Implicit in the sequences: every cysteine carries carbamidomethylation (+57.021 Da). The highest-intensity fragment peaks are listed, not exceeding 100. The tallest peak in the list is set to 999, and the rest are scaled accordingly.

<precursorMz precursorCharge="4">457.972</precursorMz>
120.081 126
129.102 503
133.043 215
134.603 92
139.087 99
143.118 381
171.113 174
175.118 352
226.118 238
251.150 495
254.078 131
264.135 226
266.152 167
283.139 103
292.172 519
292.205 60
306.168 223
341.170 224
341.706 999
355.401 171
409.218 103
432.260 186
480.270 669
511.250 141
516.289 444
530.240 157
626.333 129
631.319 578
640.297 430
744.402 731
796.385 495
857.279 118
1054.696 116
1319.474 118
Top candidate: LHPPS(+79.97)PVPQGVCPAHR
Est. probability: 90%
Runners-up: -
Calculated mass: 1827.8604 Da | Bonds covered: 6 of 15 | Organism: Homo sapiens | Neutral mass: 1827.859 Da
Fragment matches:
* 133.04 = immonium C(cam)
* 175.12 = y(1)
* 251.15 = b(2)
* 283.14 = PQG internal
* 306.17 = b(6)-98^2
* 341.17 = y(9)^3
* 480.27 = y(4)
* 511.25 = y(9)^2
* 640.30 = y(5)
* 796.39 = y(7)

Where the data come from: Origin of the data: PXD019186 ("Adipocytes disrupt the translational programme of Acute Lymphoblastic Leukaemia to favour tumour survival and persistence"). The sample originates from Homo sapiens. Conditions of this sample: strain: Nalm-6; material: leukaemia cells isolated from co-culture; health: acute lymphoblastic leukaemia; medium: RPMI 1640 with 10% FBS; extract: phosphopeptides (TiO2 enrichment). The enzyme used for digestion was trypsin. Mass spectrometer: Q Exactive.